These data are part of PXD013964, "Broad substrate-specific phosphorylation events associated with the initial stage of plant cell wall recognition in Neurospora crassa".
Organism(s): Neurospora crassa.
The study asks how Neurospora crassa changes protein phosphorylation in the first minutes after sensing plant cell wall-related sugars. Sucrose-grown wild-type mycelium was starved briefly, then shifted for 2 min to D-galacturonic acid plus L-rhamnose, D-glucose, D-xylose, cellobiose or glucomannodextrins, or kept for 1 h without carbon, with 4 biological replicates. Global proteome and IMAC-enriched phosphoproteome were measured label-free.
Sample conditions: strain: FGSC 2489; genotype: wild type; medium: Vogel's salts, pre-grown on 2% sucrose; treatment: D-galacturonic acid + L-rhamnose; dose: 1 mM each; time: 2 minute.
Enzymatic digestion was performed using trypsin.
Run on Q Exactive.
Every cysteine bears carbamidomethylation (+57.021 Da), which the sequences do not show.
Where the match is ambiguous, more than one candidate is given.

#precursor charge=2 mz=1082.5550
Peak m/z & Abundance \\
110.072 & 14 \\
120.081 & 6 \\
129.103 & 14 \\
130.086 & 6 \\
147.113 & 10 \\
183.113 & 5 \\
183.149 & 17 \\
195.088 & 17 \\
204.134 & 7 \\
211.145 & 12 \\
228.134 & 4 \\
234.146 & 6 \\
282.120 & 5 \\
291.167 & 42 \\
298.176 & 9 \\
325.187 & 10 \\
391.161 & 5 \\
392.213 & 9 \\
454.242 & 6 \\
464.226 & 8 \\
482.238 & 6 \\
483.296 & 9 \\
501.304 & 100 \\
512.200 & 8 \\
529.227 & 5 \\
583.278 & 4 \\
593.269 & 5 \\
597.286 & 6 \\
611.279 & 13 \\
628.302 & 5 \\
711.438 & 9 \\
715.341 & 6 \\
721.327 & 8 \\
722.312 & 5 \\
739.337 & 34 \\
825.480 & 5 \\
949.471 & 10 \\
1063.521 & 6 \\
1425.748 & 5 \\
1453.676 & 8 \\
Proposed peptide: HGSSIEQPINFENPIPLSGK
Assignment confidence: secure
Modified residues: none
Chemical formula: C96H150N26O31
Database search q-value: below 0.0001
Organism: Neurospora crassa
Stretches of unproven order: H1-G2, S4-I5, P8-I9, F11-E12, P14-I15, P16-L17
Peak assignments: immonium H = 110.072, immonium F = 120.081, y1-H2O = 129.103, y1-NH3 = 130.086, y1 = 147.113, PI-CO internal = 183.149, b2 = 195.088, y2 = 204.134, PI internal = 211.145, IN internal = 228.134, b3 = 282.120, y3 = 291.167, PLS internal = 298.176, PIN internal = 325.187, NFE internal = 391.161, a5 = 454.242, b5-H2O = 464.226, b5 = 482.238, y5-H2O = 483.296, y5 = 501.304, b6-H2O = 593.269, b11-NH3(2+) = 597.286, b6 = 611.279, y7 = 711.438, PINFEN internal = 715.341, b7-H2O = 721.327, b7-NH3 = 722.312, b7 = 739.337, y8 = 825.480, b9 = 949.471, b10 = 1063.521, b13 = 1453.676